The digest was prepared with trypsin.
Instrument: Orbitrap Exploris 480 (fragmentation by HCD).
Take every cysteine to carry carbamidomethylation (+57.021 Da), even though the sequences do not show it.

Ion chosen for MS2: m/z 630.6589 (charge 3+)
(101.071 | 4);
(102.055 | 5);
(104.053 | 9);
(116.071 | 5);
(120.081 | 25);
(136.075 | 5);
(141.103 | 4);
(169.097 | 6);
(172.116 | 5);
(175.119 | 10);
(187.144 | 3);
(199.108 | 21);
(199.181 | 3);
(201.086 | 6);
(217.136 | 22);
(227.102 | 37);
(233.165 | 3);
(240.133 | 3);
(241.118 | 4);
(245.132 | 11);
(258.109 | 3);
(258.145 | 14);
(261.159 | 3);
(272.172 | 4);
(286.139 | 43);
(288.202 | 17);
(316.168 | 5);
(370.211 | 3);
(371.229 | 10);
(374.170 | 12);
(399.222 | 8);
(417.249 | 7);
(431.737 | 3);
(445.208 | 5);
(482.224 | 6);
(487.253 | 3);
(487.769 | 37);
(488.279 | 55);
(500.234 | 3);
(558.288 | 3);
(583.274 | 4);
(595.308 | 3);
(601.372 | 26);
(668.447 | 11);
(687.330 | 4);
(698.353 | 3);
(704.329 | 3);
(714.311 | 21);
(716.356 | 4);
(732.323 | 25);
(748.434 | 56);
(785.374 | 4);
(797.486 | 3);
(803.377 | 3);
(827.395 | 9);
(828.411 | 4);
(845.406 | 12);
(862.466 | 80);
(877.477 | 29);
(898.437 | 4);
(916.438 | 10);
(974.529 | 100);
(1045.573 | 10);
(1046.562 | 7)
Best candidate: MLAEGETLAPEFLAEIR
Confidence: 99%
Lower-ranked matches: nothing close
Mods: none; Calculated monoisotopic mass: 1888.9605 Da; Precursor error: -2.9 ppm; Intensity explained: 71%; Backbone bonds with an ion: 13 of 16; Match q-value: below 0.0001; Neutral mass: 1888.955 Da; Stretches of unproven order: M1-L2, G5-T7
Matched peaks: 974.529 = y8, 748.434 = y6, 488.279 = y4, 227.102 = PE internal, 487.769 = y8 2+, 877.477 = y7, 601.372 = y5, 732.323 = b7, 120.081 = immonium F, 217.136 = a2, 199.108 = PE-CO internal, 714.311 = b7-H2O, 288.202 = y2, 845.406 = b8, 374.170 = PEF internal, 245.132 = b2, 175.119 = y1, 1045.573 = y9, 916.438 = b9, 827.395 = b8-H2O, 104.053 = immonium M, 417.249 = y3, 201.086 = AE internal, 169.097 = AP internal, 445.208 = b4, 102.055 = immonium E, 316.168 = b3, 687.330 = PEFLAE internal, 898.437 = b9-H2O, 141.103 = AP-CO internal, 233.165 = FL-CO internal, 487.253 = PEFL internal, 261.159 = FL internal, 258.109 = AEG internal, 558.288 = PEFLA internal, 704.329 = a7